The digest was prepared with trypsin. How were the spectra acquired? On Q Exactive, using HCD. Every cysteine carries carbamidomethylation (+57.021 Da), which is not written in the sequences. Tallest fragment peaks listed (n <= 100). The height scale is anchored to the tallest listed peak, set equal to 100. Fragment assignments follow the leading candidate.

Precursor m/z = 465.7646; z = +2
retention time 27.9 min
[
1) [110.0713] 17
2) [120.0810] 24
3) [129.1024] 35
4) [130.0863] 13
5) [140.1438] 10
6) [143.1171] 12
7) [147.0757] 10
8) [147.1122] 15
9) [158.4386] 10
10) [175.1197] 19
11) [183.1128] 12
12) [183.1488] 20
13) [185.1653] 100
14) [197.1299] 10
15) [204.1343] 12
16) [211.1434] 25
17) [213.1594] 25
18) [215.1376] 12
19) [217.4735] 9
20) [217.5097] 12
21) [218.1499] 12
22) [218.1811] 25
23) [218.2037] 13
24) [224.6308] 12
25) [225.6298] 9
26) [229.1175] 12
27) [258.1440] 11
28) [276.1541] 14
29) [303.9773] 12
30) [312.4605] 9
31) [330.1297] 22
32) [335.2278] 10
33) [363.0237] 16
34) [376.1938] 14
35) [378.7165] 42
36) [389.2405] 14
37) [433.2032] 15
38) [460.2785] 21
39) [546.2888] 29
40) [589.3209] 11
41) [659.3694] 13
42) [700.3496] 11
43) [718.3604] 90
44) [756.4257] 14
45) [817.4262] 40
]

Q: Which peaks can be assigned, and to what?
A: 129.1024 y1-H2O, 130.0863 y1-NH3, 147.1122 y1, 185.1653 a2, 213.1594 b2, 229.1175 internal VE, 258.1440 y2-H2O, 276.1541 y2, 330.1297 internal EEA, 389.2405 y3, 460.2785 y4, 589.3209 y5, 700.3496 y6-H2O, 718.3604 y6, 817.4262 y7

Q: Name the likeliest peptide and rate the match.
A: LVEEALEK
Chance of being right: 0.99
Lower-ranked matches: -

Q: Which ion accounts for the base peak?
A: m/z 185.1653: a2, the first 2 residues (LV), charge 1+, minus CO.

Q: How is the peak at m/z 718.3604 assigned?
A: The ion y6 gives the peak at m/z 718.3604; it corresponds to the last 6 residues (EEALEK), charge 1+.